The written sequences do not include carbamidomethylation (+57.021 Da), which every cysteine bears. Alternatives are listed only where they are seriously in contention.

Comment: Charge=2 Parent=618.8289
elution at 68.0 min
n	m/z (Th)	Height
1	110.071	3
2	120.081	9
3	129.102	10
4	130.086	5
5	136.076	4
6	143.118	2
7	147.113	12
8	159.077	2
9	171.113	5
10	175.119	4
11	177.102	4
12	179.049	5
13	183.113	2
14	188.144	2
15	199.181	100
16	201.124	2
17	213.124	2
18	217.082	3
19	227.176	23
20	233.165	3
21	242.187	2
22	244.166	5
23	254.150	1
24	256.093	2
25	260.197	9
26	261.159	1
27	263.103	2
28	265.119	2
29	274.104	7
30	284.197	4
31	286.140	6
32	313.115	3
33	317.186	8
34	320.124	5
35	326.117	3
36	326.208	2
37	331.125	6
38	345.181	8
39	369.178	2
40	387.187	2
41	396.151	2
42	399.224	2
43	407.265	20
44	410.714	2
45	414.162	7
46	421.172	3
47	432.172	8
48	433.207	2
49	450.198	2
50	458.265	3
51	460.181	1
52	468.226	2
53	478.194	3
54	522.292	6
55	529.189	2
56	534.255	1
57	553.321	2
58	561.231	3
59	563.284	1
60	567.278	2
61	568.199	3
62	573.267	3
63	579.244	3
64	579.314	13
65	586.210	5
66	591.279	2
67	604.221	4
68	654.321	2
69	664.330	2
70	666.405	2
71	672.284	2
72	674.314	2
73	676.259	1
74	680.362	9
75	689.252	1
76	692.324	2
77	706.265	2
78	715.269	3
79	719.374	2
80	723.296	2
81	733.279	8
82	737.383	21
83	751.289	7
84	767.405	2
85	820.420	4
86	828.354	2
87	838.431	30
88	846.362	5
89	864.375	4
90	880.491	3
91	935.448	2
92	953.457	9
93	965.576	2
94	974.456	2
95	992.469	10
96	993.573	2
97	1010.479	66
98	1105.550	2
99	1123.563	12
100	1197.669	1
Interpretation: LLGDTGTGDFLK
Estimated confidence: 0.99
Mods: none
Formula: C55H89N13O19
Theoretical neutral mass: 1235.6398 Da
Error: +2.8 ppm
Share of listed intensity explained: 71%
Observed mass: 1235.643 Da
Order not shown by the fragments: none
Fragment matches:
120.08	imm(F)
129.10	y1-H2O
130.09	y1-NH3
143.12	int. LG-CO
147.11	y1
159.08	int. TG
171.11	int. LG
199.18	a2
217.08	int. DT
227.18	b2
233.17	int. FL-CO
242.19	y2-H2O
256.09	int. GDT-H2O
260.20	y2
261.16	int. FL
263.10	int. DF
274.10	int. GDT
284.20	b3
286.14	int. LGD
320.12	int. GDF
331.13	int. GDTG
387.19	int. LGDT
399.22	b4
407.27	y3
410.71	y8-H2O^2
421.17	int. TGDF
433.21	int. GDFL
468.23	y9-H2O^2
522.29	y4
579.31	y5
680.36	y6
719.37	y7-H2O
737.38	y7
820.42	y8-H2O
838.43	y8
935.45	y9-H2O
953.46	y9
992.47	y10-H2O
1010.48	y10
1105.55	y11-H2O
1123.56	y11

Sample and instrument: The sample was prepared from Homo sapiens. Conditions of this sample: clinical group: histologically normal; time: fetal; material: placenta; extract: basic reversed-phase peptide fractionation; method: basic reversed-phase fractionation, LTQ Orbitrap Elite; fraction: 18. The peptide ions were fragmented by HCD.